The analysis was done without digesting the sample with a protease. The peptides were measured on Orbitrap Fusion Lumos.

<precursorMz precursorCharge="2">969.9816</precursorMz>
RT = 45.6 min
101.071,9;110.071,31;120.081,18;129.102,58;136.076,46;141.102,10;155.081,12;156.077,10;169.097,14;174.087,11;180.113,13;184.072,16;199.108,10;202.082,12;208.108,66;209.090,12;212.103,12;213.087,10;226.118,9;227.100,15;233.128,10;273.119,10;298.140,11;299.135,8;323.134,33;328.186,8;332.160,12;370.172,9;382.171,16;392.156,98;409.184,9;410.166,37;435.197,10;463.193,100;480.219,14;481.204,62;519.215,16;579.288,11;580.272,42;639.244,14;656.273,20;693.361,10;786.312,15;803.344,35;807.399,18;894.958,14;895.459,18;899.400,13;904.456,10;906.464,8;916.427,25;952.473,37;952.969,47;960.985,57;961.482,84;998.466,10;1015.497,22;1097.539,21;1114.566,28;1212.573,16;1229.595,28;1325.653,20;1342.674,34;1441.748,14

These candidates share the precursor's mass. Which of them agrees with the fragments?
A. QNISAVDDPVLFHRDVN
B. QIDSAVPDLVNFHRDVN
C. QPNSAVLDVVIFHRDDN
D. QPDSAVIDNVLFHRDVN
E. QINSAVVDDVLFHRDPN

C

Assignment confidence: 90%
Peak annotations: y4 519.215, y5 656.273, y6 803.344, y7 916.427, y8 1015.497, y9 1114.566, y10 1229.595, y11 1342.674, y12 1441.748, b2 226.118, y5-NH3 639.244, y6-NH3 786.312, y7-NH3 899.400, y8-NH3 998.466, y9-NH3 1097.539, y10-NH3 1212.573, y11-NH3 1325.653, b2-H2O 208.108, b2-NH3 209.090, b3-NH3 323.134, b4-H2O 409.184, b4-NH3 410.166, b5-H2O 480.219, b5-NH3 481.204, b6-H2O 579.288, b6-NH3 580.272, b7-NH3 693.361, b8-H2O 807.399, b9-H2O 906.464, b16-H2O++ 894.958, a1 101.071, precursor-H2O++ 960.985, precursor-NH3++ 961.482, internal NS-CO 174.087, internal NS-H2O 184.072, internal NS 202.082, internal PN 212.103, internal NSA 273.119, internal PNS 299.135, internal VLD 328.186, internal PNSA 370.172, imm H 110.071, imm F 120.081, b16-H2O++ isotope 895.459